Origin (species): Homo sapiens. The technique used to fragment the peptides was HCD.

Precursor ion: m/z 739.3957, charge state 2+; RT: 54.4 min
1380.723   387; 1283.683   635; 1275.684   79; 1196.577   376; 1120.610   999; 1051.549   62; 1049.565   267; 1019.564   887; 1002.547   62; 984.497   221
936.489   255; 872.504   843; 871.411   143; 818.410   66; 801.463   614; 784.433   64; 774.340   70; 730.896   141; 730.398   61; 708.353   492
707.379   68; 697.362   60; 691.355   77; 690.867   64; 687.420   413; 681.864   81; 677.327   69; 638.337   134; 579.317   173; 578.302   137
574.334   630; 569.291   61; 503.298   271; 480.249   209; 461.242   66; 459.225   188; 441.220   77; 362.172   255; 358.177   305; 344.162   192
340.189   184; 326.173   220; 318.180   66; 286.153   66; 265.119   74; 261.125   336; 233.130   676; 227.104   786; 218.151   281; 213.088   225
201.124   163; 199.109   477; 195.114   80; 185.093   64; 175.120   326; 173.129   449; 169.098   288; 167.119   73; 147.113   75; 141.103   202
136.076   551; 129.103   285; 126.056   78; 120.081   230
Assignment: PPYTFANLASLQR
How sure: 0.99
Mods: none
Monoisotopic mass: 1476.7725 Da
Precursor error: +2.9 ppm
Matched intensity: 62%
Bonds covered: 10 of 12
Residues whose order the peaks leave open: S10-Q12
Matched peaks:
175.120 → y1
503.298 → y4
574.334 → y5
687.420 → y6
801.463 → y7
872.504 → y8
1019.564 → y9
1120.610 → y10
1283.683 → y11
1380.723 → y12
690.867 → y12^2+
195.114 → b2
358.177 → b3
459.225 → b4
677.327 → b6
286.153 → y2-NH3
784.433 → y7-NH3
1002.547 → y9-NH3
681.864 → y12-H2O^2+
441.220 → b4-H2O
774.340 → b7-NH3
167.119 → a2
730.398 → parent-H2O^2+
173.129 → int SL-CO
201.124 → int SL
233.130 → int PY-CO
261.125 → int PY
265.119 → int YT
344.162 → int PYT-H2O
362.172 → int PYT
120.081 → imm(F)
136.076 → imm(Y)